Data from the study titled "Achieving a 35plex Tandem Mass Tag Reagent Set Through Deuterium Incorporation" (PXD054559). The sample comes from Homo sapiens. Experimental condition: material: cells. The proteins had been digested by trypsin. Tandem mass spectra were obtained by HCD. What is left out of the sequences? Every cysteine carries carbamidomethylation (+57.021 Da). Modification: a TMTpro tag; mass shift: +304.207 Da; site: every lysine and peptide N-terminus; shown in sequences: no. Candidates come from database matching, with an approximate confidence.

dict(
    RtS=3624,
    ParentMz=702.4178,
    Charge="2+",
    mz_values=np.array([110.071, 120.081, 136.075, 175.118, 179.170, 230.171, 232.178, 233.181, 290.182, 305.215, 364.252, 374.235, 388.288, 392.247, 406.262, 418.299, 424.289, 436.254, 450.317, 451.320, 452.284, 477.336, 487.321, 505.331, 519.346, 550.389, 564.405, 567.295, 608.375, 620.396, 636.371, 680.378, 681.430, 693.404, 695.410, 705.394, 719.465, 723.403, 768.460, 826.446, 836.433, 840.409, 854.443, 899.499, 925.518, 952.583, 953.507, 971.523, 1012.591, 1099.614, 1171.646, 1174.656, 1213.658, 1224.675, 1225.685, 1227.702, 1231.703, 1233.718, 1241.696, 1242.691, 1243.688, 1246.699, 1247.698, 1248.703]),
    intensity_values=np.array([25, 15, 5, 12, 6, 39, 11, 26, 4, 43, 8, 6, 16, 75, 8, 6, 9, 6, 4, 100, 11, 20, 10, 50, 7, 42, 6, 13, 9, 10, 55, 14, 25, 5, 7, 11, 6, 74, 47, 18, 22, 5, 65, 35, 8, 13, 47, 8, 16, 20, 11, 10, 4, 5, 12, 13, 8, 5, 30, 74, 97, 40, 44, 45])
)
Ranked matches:
1) SIMSMVK (prob. 99%)
PTMs: only the fixed ones
Elemental formula: C49[13C]14H112N10[15N]4O16S2
Bond coverage: 6 of 6
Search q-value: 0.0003
Organism: Homo sapiens
Residues the ladder does not order: none
Annotated peaks: intact tag 305.215, a1 364.252, b1 392.247, y1 451.320, a2 477.336, b2-H2O 487.321, b2 505.331, y2 550.389, a3 608.375, b3 636.371, y3 681.430, precursor-H2O^2+ 693.404, a4 695.410, b4-H2O 705.394, b4 723.403, y4 768.460, a5 826.446, b5-H2O 836.433, b5 854.443, y5 899.499, a6 925.518, b6 953.507, y6 1012.591